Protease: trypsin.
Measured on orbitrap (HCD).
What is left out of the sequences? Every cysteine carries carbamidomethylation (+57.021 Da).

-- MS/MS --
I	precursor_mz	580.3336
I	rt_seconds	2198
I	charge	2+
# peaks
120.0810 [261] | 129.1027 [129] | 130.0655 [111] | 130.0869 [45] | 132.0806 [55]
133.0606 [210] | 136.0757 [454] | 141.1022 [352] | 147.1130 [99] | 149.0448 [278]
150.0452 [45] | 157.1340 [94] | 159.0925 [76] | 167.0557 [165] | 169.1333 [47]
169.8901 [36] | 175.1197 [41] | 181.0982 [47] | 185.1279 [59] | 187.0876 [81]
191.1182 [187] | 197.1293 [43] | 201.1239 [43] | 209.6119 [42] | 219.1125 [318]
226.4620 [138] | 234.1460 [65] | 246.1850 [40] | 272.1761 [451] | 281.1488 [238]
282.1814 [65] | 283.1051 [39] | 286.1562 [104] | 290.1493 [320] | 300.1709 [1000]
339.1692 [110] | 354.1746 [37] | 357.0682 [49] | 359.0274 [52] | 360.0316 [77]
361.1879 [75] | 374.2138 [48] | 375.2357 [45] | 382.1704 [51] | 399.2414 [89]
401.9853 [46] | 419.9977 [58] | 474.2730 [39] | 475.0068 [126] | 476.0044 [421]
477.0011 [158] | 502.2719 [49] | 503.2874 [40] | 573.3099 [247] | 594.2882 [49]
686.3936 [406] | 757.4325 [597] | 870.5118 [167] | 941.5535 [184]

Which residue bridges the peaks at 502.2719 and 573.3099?
Here the gap is 71.0380, a match for alanine (A) with its residue mass of 71.0371.

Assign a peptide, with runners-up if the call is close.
{"AFAIALAQAGAR": 0.99}

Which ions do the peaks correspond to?
ion	m/z
Imm-F	120.0810
y1	175.1197
a2	191.1182
b2	219.1125
b3	290.1493
y4	374.2138
b5	474.2730
y5	502.2719
y6	573.3099
y7	686.3936
y8	757.4325
y9	870.5118
y10	941.5535

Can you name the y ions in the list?
y1, y4, y5, y6, y7, y8, y9 and y10.

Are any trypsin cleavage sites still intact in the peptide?
Missed sites: 0.

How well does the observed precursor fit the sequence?
Calculation gives m/z 580.3327, hence an error of +1.5 ppm.

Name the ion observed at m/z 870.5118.
What appears at m/z 870.5118 is y9, namely the last 9 residues (IALAQAGAR), charge 1+.